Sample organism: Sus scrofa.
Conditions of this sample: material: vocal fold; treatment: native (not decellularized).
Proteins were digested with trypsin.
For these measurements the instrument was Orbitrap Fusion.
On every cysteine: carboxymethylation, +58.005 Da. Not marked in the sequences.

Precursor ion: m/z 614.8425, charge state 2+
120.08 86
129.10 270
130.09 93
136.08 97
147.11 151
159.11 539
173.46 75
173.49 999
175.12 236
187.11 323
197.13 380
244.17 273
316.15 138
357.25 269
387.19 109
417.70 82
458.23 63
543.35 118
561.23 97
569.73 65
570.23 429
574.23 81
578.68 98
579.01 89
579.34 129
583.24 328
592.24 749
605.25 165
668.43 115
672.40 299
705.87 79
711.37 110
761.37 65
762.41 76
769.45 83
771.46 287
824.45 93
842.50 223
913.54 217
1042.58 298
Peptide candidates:
1. SVEAAVEVSLPK [almost certain]
PTMs: none
Molecular formula: C54H93N13O19
Calculated mass: 1227.6711 Da
Precursor mass error: -0.5 ppm
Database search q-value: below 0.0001
Observed mass: 1227.670 Da
Interpreted peaks: y1 +K 147.11 | y2 +P 244.17 | y3 +L 357.25 | y5 +VS 543.35 | y6 +E 672.40 | y7 +V 771.46 | y8 +A 842.50 | y9 +A 913.54 | y10 +E 1042.58 | b2 +SV 187.11 | b3 +E 316.15 | b4 +A 387.19 | b5 +A 458.23 | y1-18 129.10 | y1-17 130.09 | a2 159.11